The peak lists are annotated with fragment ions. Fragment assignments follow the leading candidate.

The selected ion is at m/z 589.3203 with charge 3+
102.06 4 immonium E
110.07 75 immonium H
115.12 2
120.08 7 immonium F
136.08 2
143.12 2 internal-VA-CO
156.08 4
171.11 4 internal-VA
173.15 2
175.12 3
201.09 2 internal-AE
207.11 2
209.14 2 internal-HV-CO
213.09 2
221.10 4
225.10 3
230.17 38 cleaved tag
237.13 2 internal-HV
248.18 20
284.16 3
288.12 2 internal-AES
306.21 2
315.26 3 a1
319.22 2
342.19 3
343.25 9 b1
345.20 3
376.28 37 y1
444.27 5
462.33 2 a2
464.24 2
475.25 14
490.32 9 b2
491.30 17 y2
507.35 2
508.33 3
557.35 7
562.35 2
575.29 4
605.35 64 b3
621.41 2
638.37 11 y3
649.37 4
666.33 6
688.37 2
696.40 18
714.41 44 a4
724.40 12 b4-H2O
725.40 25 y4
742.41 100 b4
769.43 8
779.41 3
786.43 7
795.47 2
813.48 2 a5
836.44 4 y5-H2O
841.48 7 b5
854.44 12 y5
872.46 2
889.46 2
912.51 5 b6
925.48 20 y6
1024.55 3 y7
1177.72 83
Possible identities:
- (+229.16)-LFN(+0.98)HVAESFDK(+229.16) [0.99]
PTMs: a TMT 6/10/11-plex tag on the N-terminus, deamidation on N3 and a TMT 6/10/11-plex tag on K11
Elemental formula: C76[13C]8H126N16[15N]2O23
Mass error: -3.5 ppm
Bonds covered: 10 of 10
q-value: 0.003
Measured neutral mass: 1764.939 Da

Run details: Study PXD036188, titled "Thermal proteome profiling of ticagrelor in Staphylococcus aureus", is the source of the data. Taxon: Staphylococcus aureus. Recorded for this sample: tmt mix: ticagrelor doses and temperatures (2D thermal proteome profiling). Protease for the digest: trypsin. Spectra from Q Exactive.